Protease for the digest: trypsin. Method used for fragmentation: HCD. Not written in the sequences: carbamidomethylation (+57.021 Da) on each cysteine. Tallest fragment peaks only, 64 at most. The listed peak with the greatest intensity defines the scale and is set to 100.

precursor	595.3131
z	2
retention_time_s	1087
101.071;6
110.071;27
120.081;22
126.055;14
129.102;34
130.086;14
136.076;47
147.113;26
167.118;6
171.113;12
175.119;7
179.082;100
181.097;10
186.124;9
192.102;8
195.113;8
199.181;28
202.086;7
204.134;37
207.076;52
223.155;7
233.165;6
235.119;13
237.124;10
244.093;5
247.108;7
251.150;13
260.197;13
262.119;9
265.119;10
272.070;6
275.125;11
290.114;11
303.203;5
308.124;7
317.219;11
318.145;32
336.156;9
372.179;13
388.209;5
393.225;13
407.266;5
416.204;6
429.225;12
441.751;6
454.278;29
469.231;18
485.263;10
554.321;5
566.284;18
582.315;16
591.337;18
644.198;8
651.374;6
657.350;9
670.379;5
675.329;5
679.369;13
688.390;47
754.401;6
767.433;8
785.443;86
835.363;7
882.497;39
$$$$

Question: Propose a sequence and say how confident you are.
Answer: [+43.0058]-YTPPPHHIGK
Chance of being right: 99%

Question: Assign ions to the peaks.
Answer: imm. H at 110.07; y1-H2O at 129.10; y1-NH3 at 130.09; imm. Y at 136.08; y1 at 147.11; int PP-CO at 167.12; int IG at 171.11; a1 at 179.08; y2-H2O at 186.12; int PP at 195.11; y2 at 204.13; b1 at 207.08; int HI-CO at 223.16; int PH at 235.12; int HI at 251.15; int HH at 275.13; b2-H2O at 290.11; b2 at 308.12; y3 at 317.22; int PHH at 372.18; int HHI at 388.21; y7²⁺ at 393.23; int PPPH at 429.23; y8²⁺ at 441.75; y4 at 454.28; int PPHH at 469.23; int PHHI at 485.26; int PPPHH at 566.28; int PPHHI at 582.32; y5 at 591.34; int PPPHHI at 679.37; y6 at 688.39; y7 at 785.44; y8 at 882.50

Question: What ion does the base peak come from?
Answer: m/z 179.082: a1, the first residue (Y), charge 1+, minus CO.

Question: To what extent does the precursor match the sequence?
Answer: Calculation gives m/z 595.3093, hence an error of +6.4 ppm.